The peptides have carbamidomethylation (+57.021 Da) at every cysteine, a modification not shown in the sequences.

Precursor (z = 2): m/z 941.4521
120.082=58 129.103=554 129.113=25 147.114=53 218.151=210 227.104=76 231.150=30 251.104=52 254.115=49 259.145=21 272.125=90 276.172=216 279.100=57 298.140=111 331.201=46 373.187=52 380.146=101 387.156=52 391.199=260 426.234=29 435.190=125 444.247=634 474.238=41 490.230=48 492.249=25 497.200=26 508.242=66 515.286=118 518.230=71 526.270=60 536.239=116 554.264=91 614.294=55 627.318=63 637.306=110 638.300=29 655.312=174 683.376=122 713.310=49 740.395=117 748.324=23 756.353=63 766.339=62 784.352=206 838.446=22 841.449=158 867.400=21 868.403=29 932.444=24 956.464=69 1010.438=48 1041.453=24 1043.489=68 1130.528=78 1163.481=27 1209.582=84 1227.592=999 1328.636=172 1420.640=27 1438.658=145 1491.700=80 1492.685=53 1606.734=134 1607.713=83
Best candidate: FKDYTPSSDTGPAAPEAK
Match confidence: 0.99
Competing matches: nothing close
Modified residues: none; Formula: C83H124N20O30; Calculated monoisotopic mass: 1880.8792 Da; Precursor error: +5.5 ppm; Cleavages seen: 13 of 17; Order taken from the database: F1-K2, P12-A13, P15-E16
Matched peaks: 147.114 is y1 +K, 218.151 is y2 +A, 444.247 is y4 +PE, 515.286 is y5 +A, 683.376 is y7 +PA, 740.395 is y8 +G, 841.449 is y9 +T, 956.464 is y10 +D, 1130.528 is y12 +SS, 1227.592 is y13 +P, 614.294 is y13++, 1328.636 is y14 +T, 1491.700 is y15 +Y, 1606.734 is y16 +D, 276.172 is b2 +FK, 391.199 is b3 +D, 554.264 is b4 +Y, 655.312 is b5 +T, 1041.453 is b9, 1438.658 is b14, 868.403 is b17++ +PEA, 129.103 is y1-H2O, 426.234 is y4-H2O, 1209.582 is y13-H2O, 259.145 is b2-NH3, 373.187 is b3-H2O, 637.306 is b5-H2O, 1420.640 is b14-H2O, 526.270 is a4, 627.318 is a5, 932.444 is prec-H2O++, 227.104 is int. PE, 251.104 is int. DY-CO, 254.115 is int. PSS-H2O, 272.125 is int. PSS, 279.100 is int. DY, 298.140 is int. APE, 380.146 is int. DYT, 387.156 is int. PSSD, 508.242 is int. KDYT, 120.082 is imm(F)

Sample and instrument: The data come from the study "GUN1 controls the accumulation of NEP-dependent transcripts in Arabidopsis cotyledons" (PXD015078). The sample is from Arabidopsis thaliana. Soluble protein extracts from 6-day-old seedlings grown on plates with or without the plastid translation inhibitor lincomycin were analysed by DDA proteomics to find chloroplast transit peptide fragments. Wild type and gun1 mutants were compared; the runs here are wild type (Col-0) only. Recorded for this sample: strain: Col-0; genotype: wild type; material: seedlings (cotyledons); treatment: lincomycin; time: 6 days after sowing; extract: soluble protein fraction. Protein digestion was performed with trypsin. The data come from Q Exactive.